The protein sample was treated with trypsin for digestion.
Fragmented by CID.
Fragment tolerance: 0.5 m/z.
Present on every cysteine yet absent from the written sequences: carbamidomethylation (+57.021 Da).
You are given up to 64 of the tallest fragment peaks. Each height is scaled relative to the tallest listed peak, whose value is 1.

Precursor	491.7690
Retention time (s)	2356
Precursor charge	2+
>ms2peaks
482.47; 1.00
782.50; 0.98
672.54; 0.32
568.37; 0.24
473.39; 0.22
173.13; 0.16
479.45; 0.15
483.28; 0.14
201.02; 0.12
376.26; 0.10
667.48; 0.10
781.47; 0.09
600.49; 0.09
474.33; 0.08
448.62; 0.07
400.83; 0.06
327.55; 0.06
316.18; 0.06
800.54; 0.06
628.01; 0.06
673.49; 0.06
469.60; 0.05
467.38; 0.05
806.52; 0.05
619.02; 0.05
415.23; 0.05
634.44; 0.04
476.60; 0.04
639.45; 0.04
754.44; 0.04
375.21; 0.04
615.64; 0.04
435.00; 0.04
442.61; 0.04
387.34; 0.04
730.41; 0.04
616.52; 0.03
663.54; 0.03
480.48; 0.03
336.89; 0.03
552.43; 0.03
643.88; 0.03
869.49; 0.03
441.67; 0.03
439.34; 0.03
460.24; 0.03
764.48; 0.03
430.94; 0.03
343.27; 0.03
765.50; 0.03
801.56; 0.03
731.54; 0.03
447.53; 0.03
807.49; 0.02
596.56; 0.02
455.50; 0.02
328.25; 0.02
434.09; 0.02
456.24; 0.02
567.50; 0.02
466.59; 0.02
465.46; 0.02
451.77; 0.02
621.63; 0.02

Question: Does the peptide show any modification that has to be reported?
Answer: Yes, record a heavy SILAC label on K9.

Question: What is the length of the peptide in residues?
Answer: Length: 9 residues.

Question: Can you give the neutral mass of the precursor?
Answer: Multiplying (m/z − 1.00728) by 2 gives a neutral mass of 981.523 Da.

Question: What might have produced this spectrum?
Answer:
  SIDVTNTPK[+8.0142], 99%

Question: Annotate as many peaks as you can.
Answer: 482.47 is p-H2O²⁺; 782.50 is y7; 568.37 is y5; 173.13 is a2; 201.02 is b2; 667.48 is y6; 316.18 is b3; 467.38 is y4; 415.23 is b4; 764.48 is y7-H2O

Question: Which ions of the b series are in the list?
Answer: b2, b3 and b4.